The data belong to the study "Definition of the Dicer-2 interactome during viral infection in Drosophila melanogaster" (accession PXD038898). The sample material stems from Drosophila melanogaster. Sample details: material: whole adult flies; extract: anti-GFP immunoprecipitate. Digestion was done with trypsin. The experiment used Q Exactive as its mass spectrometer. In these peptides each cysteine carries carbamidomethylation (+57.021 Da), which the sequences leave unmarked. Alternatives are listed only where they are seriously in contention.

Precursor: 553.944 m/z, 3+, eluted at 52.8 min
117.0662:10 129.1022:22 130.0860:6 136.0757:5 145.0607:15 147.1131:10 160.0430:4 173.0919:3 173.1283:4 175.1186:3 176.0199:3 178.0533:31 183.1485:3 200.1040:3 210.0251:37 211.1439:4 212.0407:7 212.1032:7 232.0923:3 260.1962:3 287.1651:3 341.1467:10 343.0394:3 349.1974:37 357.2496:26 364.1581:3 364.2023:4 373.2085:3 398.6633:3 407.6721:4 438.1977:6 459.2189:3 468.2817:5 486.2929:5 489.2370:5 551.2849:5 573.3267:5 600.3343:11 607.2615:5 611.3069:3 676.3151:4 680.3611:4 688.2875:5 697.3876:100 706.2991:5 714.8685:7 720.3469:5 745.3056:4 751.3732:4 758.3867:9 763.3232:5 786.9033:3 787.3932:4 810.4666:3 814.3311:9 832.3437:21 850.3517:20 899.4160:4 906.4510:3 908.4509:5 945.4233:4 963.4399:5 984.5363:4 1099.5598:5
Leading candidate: SGSGGSKDSSLPNEPLK
Certainty: 0.99
Modifications: none
Elemental formula: C68H114N20O28
Bonds covered: 13 of 16
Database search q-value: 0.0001
Observed mass: 1658.810 Da
Stretches of unproven order: G4-K7
Peak assignments:
mz,ion
147.1131,y1
260.1962,y2
357.2496,y3
486.2929,y4
600.3343,y5
697.3876,y6
349.1974,y6++
810.4666,y7
984.5363,y9
1099.5598,y10
714.8685,y14++
758.3867,y15++
786.9033,y16++
145.0607,b2
232.0923,b3
763.3232,b9
850.3517,b10
963.4399,b11
129.1022,y1-H2O
130.0860,y1-NH3
468.2817,y4-H2O
680.3611,y6-NH3
745.3056,b9-H2O
832.3437,b10-H2O
945.4233,b11-H2O
117.0662,a2
183.1485,LP-CO internal
211.1439,LP internal
212.1032,PN internal
341.1467,PNE internal
438.1977,PNEP internal
551.2849,PNEPL internal